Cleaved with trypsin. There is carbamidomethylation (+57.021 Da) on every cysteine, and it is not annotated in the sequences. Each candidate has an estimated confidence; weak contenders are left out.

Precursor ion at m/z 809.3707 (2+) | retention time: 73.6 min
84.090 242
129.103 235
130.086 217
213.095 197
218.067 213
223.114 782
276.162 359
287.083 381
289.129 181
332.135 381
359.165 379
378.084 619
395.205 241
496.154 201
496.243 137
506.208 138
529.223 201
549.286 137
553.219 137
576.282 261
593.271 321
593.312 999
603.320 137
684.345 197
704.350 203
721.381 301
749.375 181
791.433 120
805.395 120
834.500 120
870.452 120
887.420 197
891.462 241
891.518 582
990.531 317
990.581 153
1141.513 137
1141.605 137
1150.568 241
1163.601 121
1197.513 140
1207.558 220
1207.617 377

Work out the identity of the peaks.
[(395.205, "y3"), (496.243, "y4"), (593.312, "y5"), (834.500, "y7"), (891.518, "y8"), (990.581, "y9"), (1207.617, "y11"), (684.345, "y12^2"), (576.282, "y5-NH3")]

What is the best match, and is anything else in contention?
SYCGCVGLKPTYGR, 99%

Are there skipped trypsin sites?
None were missed.